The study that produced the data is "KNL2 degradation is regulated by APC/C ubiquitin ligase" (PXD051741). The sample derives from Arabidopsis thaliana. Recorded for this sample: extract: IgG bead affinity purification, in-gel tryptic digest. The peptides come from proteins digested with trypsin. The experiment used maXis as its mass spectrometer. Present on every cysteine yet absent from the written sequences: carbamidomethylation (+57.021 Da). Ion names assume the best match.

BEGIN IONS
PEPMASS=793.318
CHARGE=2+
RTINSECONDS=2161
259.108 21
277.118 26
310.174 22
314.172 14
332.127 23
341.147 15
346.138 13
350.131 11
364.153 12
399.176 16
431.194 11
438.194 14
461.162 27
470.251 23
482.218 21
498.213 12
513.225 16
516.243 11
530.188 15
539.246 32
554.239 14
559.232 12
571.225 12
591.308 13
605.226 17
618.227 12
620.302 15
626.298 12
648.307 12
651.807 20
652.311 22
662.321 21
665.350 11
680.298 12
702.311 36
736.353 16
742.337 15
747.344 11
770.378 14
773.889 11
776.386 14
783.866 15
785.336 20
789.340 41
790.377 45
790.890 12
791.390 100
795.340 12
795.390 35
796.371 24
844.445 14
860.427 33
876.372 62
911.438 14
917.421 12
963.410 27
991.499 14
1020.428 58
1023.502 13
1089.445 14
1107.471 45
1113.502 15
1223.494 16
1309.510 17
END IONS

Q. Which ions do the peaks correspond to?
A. 310.174: y2, 482.218: y4, 539.246: y5, 702.311: y6, 789.340: y7, 876.372: y8, 963.410: y9, 1020.428: y10, 1107.471: y11, 554.239: y11 2+, 1309.510: y13, 277.118: b2, 364.153: b3, 1089.445: y11-H2O, 259.108: b2-H2O, 346.138: b3-H2O, 461.162: b4-H2O, 605.226: b6-H2O

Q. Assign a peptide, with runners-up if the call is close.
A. [+42.0106]-SFSDSGSSSYGGDYK (firm)